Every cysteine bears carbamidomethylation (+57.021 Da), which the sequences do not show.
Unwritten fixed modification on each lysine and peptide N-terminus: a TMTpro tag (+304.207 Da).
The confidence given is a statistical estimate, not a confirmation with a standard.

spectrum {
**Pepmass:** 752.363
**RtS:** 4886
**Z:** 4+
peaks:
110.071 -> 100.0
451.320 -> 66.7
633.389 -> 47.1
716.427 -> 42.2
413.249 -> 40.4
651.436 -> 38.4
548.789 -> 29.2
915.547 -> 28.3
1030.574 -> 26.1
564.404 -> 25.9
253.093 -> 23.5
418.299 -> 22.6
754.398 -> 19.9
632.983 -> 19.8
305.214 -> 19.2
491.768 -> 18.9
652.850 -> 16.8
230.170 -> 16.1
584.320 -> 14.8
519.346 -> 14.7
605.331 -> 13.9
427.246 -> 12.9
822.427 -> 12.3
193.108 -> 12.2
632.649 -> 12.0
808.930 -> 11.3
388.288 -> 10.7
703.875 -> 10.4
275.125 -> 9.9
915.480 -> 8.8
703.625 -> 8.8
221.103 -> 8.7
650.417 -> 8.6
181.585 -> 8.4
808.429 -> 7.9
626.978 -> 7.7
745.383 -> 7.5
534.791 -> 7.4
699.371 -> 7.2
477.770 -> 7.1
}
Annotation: y1 451.320, y2 564.404, y3 651.436, y5 915.547, y6 1030.574, y7²⁺ 584.320, y8²⁺ 652.850, b1 418.299, b2 519.346, b3 633.389, b4-H3PO4 716.427, b5-H3PO4²⁺ 427.246, b6-H3PO4²⁺ 491.768, b7-H3PO4²⁺ 548.789, b8-H3PO4²⁺ 605.331, int(DH) 253.093, int(HH) 275.125, Imm-H 110.071, whole tag 305.214
Peptide: LTNT[Phospho]HENLLS[Phospho]DHHDYTSLK
Match probability: 0.99
Elemental formula: C112[13C]14H200N30[15N]4O46P2 | Monoisotopic mass: 3005.4182 Da | Intensity explained: 69% | Bond coverage: 10 of 18 | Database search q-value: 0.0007 | Neutral mass: 3005.423 Da | Residues whose order the peaks leave open: T4-D11, Y15-T16

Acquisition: The sample derives from Plasmodium falciparum 3D7. Experimental condition: strain: 3D7; material: schizonts; treatment: compound 2 for 2 h then washout for 15 min; extract: phosphopeptides (SMOAC TiO2 and Fe-NTA), high pH reversed-phase fraction; tmt mix: PKG-GFP control, pkg T695A and pkg T695E lines (rapamycin treated), 3 biological x 2 technical replicates; fraction: 4. Proteolysis: trypsin. Measured on Orbitrap Eclipse (HCD).